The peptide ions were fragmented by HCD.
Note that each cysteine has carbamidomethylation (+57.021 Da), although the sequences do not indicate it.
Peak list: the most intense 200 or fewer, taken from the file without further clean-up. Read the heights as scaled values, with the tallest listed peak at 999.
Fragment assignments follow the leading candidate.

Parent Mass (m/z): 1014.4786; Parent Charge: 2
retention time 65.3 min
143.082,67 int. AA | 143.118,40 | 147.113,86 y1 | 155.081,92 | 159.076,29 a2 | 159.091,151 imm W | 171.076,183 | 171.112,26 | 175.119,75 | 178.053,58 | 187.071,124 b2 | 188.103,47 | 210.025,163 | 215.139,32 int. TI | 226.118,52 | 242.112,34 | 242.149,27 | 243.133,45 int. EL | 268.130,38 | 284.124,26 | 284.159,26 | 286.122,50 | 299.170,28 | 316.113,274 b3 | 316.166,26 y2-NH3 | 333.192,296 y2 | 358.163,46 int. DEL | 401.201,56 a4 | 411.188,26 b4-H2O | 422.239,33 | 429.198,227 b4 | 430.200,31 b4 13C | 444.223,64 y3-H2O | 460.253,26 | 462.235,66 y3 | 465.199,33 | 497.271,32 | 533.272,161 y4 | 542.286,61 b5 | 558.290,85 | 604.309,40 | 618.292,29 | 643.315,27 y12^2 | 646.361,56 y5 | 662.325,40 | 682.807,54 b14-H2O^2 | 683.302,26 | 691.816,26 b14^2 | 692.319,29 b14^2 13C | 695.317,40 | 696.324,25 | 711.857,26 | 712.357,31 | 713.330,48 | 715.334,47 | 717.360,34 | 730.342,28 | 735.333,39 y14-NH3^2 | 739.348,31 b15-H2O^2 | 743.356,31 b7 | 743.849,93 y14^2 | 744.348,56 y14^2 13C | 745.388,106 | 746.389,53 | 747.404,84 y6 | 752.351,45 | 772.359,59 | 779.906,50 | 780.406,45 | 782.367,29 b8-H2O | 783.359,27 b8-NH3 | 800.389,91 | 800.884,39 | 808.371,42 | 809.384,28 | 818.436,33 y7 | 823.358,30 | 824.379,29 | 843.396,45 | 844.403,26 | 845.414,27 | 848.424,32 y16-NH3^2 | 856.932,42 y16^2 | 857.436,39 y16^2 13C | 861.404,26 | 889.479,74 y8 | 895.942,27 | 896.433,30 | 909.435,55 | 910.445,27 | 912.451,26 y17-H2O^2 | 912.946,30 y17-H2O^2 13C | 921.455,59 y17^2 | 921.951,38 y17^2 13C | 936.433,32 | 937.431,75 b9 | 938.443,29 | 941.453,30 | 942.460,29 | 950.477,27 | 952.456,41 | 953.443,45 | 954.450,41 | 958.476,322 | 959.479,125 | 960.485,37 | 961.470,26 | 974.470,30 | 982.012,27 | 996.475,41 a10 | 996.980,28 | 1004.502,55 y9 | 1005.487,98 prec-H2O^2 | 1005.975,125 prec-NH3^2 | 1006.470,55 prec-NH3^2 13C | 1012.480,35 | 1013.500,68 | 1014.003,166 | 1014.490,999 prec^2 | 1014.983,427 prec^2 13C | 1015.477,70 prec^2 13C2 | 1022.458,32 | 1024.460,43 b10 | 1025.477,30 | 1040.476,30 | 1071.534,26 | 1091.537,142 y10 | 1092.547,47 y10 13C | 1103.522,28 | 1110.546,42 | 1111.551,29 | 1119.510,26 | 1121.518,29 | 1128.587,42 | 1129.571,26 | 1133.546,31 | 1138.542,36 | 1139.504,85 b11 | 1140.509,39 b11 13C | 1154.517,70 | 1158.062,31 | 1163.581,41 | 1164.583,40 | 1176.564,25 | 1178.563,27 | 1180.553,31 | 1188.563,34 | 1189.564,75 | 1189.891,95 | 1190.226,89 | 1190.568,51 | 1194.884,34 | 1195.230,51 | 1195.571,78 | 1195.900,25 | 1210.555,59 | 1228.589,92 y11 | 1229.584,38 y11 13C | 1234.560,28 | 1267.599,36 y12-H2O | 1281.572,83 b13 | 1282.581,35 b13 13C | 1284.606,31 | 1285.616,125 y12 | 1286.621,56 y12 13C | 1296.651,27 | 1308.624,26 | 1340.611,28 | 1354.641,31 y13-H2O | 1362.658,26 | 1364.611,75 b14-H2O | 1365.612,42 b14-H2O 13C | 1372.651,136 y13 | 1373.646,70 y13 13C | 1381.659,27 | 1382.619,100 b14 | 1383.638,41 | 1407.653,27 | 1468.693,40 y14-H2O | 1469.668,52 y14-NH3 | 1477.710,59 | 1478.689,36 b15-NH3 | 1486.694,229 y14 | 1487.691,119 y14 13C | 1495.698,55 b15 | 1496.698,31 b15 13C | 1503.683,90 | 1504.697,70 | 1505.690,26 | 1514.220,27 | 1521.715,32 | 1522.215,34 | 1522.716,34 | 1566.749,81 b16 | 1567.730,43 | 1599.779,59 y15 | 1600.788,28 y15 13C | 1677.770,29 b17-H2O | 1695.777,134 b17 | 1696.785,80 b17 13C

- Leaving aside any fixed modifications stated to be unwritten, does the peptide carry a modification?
  No, none to report.

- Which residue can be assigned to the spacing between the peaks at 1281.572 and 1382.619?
  A residue mass of 101.048, that of threonine (T), matches the observed gap of 101.047.

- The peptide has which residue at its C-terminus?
  That is lysine (K).

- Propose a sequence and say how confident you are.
  ADELINSGHSDAATIAEWK
Match probability: 90%